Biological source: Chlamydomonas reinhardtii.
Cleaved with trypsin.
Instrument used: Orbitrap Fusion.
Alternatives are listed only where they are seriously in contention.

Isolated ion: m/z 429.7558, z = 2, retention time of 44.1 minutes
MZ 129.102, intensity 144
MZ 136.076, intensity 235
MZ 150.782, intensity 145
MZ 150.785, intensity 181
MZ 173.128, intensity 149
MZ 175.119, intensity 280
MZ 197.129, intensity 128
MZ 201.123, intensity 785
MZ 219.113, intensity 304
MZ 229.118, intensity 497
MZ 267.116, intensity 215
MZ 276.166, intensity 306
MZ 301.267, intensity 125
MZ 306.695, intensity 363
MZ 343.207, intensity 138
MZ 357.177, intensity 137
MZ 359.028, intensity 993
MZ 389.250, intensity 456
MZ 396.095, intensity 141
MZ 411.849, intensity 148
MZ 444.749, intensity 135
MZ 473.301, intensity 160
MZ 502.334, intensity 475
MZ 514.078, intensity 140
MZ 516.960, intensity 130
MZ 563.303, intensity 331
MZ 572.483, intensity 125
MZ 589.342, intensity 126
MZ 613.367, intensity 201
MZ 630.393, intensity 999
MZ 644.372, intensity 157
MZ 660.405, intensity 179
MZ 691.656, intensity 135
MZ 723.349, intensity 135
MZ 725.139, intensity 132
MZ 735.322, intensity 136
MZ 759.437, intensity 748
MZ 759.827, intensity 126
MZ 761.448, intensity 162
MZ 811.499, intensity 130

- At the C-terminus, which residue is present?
  It is arginine (R).

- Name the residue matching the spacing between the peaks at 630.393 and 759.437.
  The gap equals 129.044 and corresponds to glutamate (E), which has a residue mass of 129.043.

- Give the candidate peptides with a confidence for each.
  #1 VEQLLTR - 0.99

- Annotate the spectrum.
  175.119 y_1
201.123 a_2
229.118 b_2
276.166 y_2
306.695 y_5-H2O++
357.177 b_3
389.250 y_3
502.334 y_4
613.367 y_5-NH3
630.393 y_5
759.437 y_6

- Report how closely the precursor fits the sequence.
  Calculation gives m/z 429.7558, hence an error of 0.0 ppm.

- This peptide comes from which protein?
  RNA helicase (CHLRE_12g539100v5, A0A2K3D5D3), residues 471 to 477.

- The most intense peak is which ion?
  m/z 630.393 is labelled y_5, which refers to the last 5 residues (QLLTR), charge 1+.

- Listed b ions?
  b2 and b3.